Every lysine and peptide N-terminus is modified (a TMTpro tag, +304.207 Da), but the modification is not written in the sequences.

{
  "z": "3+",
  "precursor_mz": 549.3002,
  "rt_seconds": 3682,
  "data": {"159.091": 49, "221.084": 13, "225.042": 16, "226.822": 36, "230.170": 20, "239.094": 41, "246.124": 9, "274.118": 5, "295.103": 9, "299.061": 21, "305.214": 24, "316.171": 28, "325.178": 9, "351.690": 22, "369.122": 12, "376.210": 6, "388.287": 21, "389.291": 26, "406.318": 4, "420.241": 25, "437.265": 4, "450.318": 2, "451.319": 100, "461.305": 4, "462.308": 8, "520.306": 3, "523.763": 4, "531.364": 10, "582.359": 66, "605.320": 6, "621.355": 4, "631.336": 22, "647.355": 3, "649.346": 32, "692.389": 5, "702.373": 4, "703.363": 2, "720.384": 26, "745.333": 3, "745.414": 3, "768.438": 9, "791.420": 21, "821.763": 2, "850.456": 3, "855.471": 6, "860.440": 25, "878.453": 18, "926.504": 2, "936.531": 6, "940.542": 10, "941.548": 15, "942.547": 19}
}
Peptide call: DQTAASWMK (99%)
Mods: only the fixed ones
Formula: C60[13C]14H118N14[15N]4O21S
Monoisotopic mass: 1644.8791 Da
Intensity explained: 56%
Bond coverage: 7 of 8
Protein match: beta-lactamase (Bd3212, Q6MIE8)
Location: 119-127
Protein's organism: Bdellovibrio bacteriovorus
Measured neutral mass: 1644.879 Da
Order not shown by the fragments: Q2-T3
Peaks accounted for: 159.091 [immonium W] | 246.124 [internal-SW-CO] | 274.118 [internal-SW] | 305.214 [cleaved tag] | 376.210 [y3-NH3++] | 420.241 [b1] | 451.319 [y1] | 520.306 [a2] | 582.359 [y2] | 605.320 [y8-NH3++] | 621.355 [a3] | 631.336 [b3-H2O] | 649.346 [b3] | 692.389 [a4] | 702.373 [b4-H2O] | 703.363 [b4-NH3] | 720.384 [b4] | 768.438 [y3] | 791.420 [b5] | 850.456 [a6] | 855.471 [y4] | 860.440 [b6-H2O] | 878.453 [b6] | 926.504 [y5]

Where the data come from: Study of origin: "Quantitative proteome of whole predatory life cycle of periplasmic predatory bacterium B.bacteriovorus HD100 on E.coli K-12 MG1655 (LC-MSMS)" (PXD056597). Organism: Bdellovibrio bacteriovorus HD100. The sample: strain: HD100 and K-12 MG1655; material: cell pellet; genotype: wild type; medium: Ca/HEPES buffer. Proteolytic enzyme: trypsin. Mass spectrometer: Orbitrap Fusion Lumos.